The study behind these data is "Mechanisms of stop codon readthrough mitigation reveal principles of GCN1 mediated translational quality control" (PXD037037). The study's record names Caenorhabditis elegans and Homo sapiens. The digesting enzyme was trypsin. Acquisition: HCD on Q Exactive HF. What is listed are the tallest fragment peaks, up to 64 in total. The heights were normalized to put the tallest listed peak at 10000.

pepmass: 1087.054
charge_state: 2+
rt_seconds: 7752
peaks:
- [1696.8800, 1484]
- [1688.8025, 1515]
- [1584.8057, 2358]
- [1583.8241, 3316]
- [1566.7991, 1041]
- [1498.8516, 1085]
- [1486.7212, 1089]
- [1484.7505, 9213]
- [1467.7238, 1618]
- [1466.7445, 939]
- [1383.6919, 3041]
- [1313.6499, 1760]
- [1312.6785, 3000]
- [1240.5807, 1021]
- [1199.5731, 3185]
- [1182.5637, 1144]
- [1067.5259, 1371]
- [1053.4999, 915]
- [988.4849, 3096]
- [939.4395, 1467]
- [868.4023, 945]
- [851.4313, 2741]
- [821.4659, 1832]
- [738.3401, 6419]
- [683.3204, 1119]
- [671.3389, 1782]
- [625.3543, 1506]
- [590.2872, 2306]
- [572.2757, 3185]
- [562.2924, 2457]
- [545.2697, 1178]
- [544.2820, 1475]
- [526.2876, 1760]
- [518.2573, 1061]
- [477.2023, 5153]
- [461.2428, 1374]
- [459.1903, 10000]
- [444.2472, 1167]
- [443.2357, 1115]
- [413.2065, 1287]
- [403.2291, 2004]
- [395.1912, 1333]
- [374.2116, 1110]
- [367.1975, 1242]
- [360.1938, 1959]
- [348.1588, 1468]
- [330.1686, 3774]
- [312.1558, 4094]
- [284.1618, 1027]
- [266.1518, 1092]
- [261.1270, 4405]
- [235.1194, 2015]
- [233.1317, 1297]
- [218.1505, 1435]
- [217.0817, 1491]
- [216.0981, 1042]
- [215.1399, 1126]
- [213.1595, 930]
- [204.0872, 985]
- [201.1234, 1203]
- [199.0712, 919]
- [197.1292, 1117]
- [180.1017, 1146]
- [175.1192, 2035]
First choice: ESLM(+15.99)LVTALNPHIGYDNAAK
ID confidence: 99%
Molecular formula: C95H153N25O31S; Matched intensity: 76%; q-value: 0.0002
Fragment ions:
| m/z | ion |
|---|---|
| 199.0712 | b2-H2O+ |
| 201.1234 | y2-NH3+ |
| 213.1595 | internal LV |
| 217.0817 | b2+ |
| 218.1505 | y2+ |
| 233.1317 | internal LM(+15.99)-CO |
| 235.1194 | internal PH |
| 261.1270 | internal LM(+15.99) |
| 312.1558 | b3-H2O+ |
| 330.1686 | b3+ |
| 348.1588 | internal SLM(+15.99) |
| 360.1938 | internal M(+15.99)LV |
| 374.2116 | internal LM(+15.99)L |
| 403.2291 | y4+ |
| 413.2065 | b4-CH4SO+ |
| 459.1903 | b4-H2O+ |
| 461.2428 | internal SLM(+15.99)L |
| 477.2023 | b4+ |
| 518.2573 | y5+ |
| 526.2876 | b5-CH4SO+ |
| 562.2924 | a5+ |
| 572.2757 | b5-H2O+ |
| 590.2872 | b5+ |
| 625.3543 | b6-CH4SO+ |
| 671.3389 | b6-H2O+ |
| 738.3401 | y7+ |
| 851.4313 | y8+ |
| 988.4849 | y9+ |
| 1067.5259 | y10-H2O+ |
| 1182.5637 | y11-NH3+ |
| 1199.5731 | y11+ |
| 1312.6785 | y12+ |
| 1383.6919 | y13+ |
| 1466.7445 | y14-H2O+ |
| 1467.7238 | y14-NH3+ |
| 1484.7505 | y14+ |
| 1566.7991 | y15-NH3+ |
| 1583.8241 | y15+ |
| 1696.8800 | y16+ |